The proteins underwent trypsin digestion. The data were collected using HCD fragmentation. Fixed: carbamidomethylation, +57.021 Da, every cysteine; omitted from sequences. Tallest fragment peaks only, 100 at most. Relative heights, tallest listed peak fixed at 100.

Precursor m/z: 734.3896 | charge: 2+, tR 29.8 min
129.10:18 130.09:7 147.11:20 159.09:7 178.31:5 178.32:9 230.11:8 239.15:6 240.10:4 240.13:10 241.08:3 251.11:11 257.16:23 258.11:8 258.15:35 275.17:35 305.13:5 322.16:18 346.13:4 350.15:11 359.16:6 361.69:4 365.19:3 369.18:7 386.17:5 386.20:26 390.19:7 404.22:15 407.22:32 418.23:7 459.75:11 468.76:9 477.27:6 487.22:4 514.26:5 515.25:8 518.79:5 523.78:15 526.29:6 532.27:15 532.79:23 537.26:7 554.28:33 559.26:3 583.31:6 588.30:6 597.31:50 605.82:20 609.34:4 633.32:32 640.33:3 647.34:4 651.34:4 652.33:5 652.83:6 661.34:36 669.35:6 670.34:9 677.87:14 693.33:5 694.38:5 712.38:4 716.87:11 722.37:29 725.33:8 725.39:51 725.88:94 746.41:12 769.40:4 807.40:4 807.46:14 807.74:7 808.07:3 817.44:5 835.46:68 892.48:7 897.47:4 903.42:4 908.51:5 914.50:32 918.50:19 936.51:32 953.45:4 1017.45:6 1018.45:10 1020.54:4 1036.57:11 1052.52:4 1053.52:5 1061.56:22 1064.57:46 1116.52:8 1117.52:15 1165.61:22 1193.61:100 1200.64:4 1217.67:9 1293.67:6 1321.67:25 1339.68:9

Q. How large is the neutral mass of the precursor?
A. 1466.765 Da [(m/z − 1.00728) × 2].

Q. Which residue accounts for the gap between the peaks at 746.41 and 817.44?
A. Spacing 71.03 -> alanine (A), residue mass 71.04.

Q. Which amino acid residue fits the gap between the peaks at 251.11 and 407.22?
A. Between the peaks lies a gap of 156.11, matching arginine (R), for which the residue mass is 156.10.

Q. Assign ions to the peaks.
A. 147.11 [y1], 275.17 [y2], 404.22 [y3], 532.27 [y4], 633.32 [y5], 746.41 [y6], 817.44 [y7], 914.50 [y8], 1061.56 [y9], 1217.67 [y10], 609.34 [y10++], 677.87 [y11++], 251.11 [b2], 407.22 [b3], 554.28 [b4], 651.34 [b5], 722.37 [b6], 361.69 [b6++], 835.46 [b7], 418.23 [b7++], 936.51 [b8], 468.76 [b8++], 1064.57 [b9], 532.79 [b9++], 1193.61 [b10], 597.31 [b10++], 1321.67 [b11], 661.34 [b11++], 129.10 [y1-H2O], 130.09 [y1-NH3], 257.16 [y2-H2O], 258.15 [y2-NH3], 386.20 [y3-H2O], 514.26 [y4-H2O], 515.25 [y4-NH3], 365.19 [y6-NH3++], 897.47 [y8-NH3], 1200.64 [y10-NH3], 669.35 [y11-NH3++], 390.19 [b3-NH3], 537.26 [b4-NH3], 918.50 [b8-H2O], 459.75 [b8-H2O++], 523.78 [b9-H2O++], 588.30 [b10-H2O++], 652.33 [b11-H2O++], 652.83 [b11-NH3++], 526.29 [a4], 694.38 [a6], 807.46 [a7], 908.51 [a8], 1036.57 [a9], 1165.61 [a10], 1293.67 [a11], 725.39 [p-H2O++], 725.88 [p-NH3++], 230.11 [int. TQ], 240.10 [int. QE-H2O], 258.11 [int. QE], 359.16 [int. TQE], 386.17 [int. QEQ], 487.22 [int. TQEQ], 640.33 [int. PALTQE]

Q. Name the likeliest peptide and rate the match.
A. [+42.0106]-AHRFPALTQEQK
Confidence: 0.99
Could also be: nothing close

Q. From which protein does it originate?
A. Fructose-bisphosphate aldolase B (ALDOB, P05062), residues 2 to 13.